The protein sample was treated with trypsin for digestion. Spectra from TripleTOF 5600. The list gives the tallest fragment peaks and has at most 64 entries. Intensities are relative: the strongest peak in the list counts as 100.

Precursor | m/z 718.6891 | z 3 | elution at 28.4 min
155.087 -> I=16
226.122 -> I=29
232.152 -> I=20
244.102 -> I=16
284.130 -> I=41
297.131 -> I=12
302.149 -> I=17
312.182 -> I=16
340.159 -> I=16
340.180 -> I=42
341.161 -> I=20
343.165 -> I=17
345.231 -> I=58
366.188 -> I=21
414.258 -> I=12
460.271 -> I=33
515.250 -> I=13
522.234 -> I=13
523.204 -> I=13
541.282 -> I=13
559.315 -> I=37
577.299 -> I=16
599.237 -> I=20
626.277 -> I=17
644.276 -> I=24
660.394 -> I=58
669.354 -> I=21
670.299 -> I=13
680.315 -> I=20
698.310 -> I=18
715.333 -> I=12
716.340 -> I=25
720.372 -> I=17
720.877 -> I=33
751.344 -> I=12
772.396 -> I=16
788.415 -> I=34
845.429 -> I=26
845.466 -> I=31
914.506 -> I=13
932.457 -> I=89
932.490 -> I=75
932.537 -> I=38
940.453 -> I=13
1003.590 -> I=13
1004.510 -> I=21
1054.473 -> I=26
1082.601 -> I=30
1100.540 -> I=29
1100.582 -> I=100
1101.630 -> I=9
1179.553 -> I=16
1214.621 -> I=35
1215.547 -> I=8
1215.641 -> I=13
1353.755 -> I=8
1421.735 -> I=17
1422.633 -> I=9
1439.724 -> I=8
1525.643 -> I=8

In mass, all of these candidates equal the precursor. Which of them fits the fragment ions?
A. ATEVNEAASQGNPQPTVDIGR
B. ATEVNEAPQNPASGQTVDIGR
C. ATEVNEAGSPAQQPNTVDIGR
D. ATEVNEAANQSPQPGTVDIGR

Choice B, ATEVNEAPQNPASGQTVDIGR.

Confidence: firm
Ion assignments: 1100.582 y11; 932.490 y9; 345.231 y3; 660.394 y6; 284.130 b3-H2O; 559.315 y5; 1214.621 y12; 788.415 y7; 460.271 y4; 1082.601 y11-H2O; 226.122 internal-PQ; 1054.473 b10; 845.429 y8; 644.276 b6; 698.310 b7-NH3; 1421.735 y14-H2O; 302.149 b3; 626.277 b6-H2O; 343.165 internal-EVN; 720.372 y14^2; 155.087 b2-H2O; 340.159 internal-PQN; 940.453 b9; 515.250 b5; 914.506 y9-H2O; 1215.641 y12+i; 715.333 b7; 1439.724 y14